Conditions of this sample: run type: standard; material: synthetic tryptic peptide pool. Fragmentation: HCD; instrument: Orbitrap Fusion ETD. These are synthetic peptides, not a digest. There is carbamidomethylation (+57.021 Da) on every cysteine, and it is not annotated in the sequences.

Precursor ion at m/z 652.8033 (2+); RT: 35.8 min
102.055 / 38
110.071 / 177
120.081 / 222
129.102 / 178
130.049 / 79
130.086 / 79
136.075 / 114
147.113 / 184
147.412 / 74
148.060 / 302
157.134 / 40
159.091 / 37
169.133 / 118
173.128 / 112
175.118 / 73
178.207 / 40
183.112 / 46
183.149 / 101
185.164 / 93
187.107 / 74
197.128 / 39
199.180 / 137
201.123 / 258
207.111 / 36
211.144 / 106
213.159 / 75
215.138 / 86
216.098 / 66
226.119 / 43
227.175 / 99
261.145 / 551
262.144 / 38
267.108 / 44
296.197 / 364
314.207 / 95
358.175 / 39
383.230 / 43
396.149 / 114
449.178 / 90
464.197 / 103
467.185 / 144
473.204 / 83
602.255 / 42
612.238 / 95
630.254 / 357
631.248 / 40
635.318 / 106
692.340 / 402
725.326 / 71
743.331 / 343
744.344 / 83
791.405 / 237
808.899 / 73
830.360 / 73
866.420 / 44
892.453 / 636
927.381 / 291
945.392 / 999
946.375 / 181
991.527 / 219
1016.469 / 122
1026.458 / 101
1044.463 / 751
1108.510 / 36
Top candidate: EHEAYLSDVIE
Reliability: 98%
Modifications: none
Theoretical neutral mass: 1303.5932 Da
Precursor error: -0.9 ppm
Explained intensity: 57%
Cleavages seen: 9 of 10
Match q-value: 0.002
Specificity: one end was not made by the enzyme
Fragment ions:
102.055 / 38 a1
110.071 / 177 immonium H
120.081 / 222 ?
129.102 / 178 ?
130.049 / 79 y1-18
130.086 / 79 ?
136.075 / 114 immonium Y
147.113 / 184 ?
147.412 / 74 ?
148.060 / 302 y1
157.134 / 40 ?
159.091 / 37 ?
169.133 / 118 ?
173.128 / 112 int LS-28
175.118 / 73 ?
178.207 / 40 ?
183.112 / 46 int LS-18
183.149 / 101 ?
185.164 / 93 int VI-28
187.107 / 74 ?
197.128 / 39 ?
199.180 / 137 ?
201.123 / 258 int LS
207.111 / 36 ?
211.144 / 106 ?
213.159 / 75 int VI
215.138 / 86 ?
216.098 / 66 ?
226.119 / 43 ?
227.175 / 99 ?
261.145 / 551 y2
262.144 / 38 y2+i
267.108 / 44 b2
296.197 / 364 ?
314.207 / 95 ?
358.175 / 39 ?
383.230 / 43 ?
396.149 / 114 b3
449.178 / 90 b4-18
464.197 / 103 b8-18^2
467.185 / 144 b4
473.204 / 83 b8^2
602.255 / 42 a5
612.238 / 95 b5-18
630.254 / 357 b5
631.248 / 40 b5+i
635.318 / 106 ?
692.340 / 402 ?
725.326 / 71 b6-18
743.331 / 343 b6
744.344 / 83 b6+i
791.405 / 237 ?
808.899 / 73 ?
830.360 / 73 b7
866.420 / 44 ?
892.453 / 636 ?
927.381 / 291 b8-18
945.392 / 999 b8
946.375 / 181 ?
991.527 / 219 ?
1016.469 / 122 a9
1026.458 / 101 b9-18
1044.463 / 751 b9
1108.510 / 36 ?